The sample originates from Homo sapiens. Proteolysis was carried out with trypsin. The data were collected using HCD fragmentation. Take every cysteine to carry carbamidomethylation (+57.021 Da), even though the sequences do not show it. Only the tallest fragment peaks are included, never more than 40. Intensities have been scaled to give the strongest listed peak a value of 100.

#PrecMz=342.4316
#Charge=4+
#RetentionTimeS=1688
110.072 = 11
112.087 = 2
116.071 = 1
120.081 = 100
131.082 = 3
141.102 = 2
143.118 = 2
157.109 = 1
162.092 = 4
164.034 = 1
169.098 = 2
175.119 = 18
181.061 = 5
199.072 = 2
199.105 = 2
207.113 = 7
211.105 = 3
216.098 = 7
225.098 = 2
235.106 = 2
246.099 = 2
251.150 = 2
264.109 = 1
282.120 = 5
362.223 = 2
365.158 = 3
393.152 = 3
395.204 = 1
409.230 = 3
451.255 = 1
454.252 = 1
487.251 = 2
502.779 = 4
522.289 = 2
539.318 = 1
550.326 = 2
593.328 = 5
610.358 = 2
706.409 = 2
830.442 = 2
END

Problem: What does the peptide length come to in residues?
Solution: Residue count: 12.

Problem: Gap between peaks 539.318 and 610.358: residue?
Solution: Spacing 71.040 -> alanine (A), residue mass 71.037.

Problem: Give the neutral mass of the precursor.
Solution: Take the m/z, subtract 1.00728, multiply what remains by 4, and you get 1365.697 Da.

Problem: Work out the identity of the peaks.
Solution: 175.119: y1 | 539.318: y4 | 610.358: y5 | 362.223: y6(2+) | 502.779: y9(2+) | 235.106: b2 | 157.109: y1-H2O | 451.255: y3-NH3 | 522.289: y4-NH3 | 593.328: y5-NH3 | 706.409: y6-NH3 | 207.113: a2 | 216.098: SQ internal | 225.098: SH internal | 251.150: HL internal | 264.109: GSH-H2O internal | 282.120: GSH internal | 395.204: GSHL internal | 110.072: imm H | 112.087: imm R-NH3 | 120.081: imm F

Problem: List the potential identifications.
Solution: FSQGSHLAAHRR
Estimated probability: 0.99

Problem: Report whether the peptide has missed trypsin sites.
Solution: Yes: after R11 (1 in all).

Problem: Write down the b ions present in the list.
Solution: b2.

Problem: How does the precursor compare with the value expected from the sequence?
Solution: Theoretical m/z 342.4326; mass error -3.0 ppm.